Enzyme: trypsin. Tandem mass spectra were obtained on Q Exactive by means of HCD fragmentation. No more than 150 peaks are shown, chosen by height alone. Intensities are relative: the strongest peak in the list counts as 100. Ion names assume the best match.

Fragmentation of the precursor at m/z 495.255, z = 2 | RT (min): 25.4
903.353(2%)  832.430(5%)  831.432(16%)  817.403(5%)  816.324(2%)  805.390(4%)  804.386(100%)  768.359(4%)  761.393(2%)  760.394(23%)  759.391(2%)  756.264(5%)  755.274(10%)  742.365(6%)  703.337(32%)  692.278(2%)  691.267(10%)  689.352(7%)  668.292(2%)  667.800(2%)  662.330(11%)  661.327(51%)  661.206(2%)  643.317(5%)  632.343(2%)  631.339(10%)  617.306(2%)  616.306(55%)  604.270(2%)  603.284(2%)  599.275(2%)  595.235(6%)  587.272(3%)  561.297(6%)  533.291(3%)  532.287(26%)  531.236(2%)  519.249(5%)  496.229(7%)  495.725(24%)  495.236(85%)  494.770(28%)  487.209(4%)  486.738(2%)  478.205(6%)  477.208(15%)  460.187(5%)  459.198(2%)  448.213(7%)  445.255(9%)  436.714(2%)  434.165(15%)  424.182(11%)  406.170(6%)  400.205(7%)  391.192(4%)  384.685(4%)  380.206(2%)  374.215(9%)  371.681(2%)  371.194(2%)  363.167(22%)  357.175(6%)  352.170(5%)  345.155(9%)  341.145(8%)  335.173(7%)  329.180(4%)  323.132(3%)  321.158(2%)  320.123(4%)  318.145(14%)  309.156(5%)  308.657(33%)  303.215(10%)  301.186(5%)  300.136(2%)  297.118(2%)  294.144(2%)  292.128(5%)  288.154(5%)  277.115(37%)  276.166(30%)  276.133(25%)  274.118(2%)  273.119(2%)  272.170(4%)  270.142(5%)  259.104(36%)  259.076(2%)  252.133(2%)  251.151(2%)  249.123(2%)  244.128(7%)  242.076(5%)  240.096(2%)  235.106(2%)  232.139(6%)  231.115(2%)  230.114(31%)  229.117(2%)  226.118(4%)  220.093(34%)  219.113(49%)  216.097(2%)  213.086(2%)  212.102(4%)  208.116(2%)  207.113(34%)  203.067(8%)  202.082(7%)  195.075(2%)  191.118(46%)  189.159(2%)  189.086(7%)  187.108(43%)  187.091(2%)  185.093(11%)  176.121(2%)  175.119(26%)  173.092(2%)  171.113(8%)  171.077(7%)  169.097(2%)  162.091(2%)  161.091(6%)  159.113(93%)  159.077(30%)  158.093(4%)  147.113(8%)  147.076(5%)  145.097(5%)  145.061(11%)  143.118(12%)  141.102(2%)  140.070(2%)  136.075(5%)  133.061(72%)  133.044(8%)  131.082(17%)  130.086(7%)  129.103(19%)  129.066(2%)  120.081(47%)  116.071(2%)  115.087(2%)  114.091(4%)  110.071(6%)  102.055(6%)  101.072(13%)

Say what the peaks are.
102.055 is immonium E | 131.082 is a2 | 158.093 is y1-NH3 | 159.077 is b2 | 175.119 is y1 | 176.121 is y1 13C | 212.102 is b3-H2O | 216.097 is internal-SAG | 230.114 is b3 | 231.115 is b3 13C | 301.186 is a4 | 329.180 is b4 | 371.194 is internal-AAVE | 374.215 is y4 | 445.255 is y5 | 486.738 is p-NH3^2 | 532.287 is y6 | 533.291 is y6 13C | 643.317 is y7-H2O | 661.327 is y7 | 662.330 is y7 13C | 760.394 is y8 | 761.393 is y8 13C | 831.432 is y9 | 832.430 is y9 13C

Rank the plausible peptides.
SAAVESAGAAR
Match probability: 99%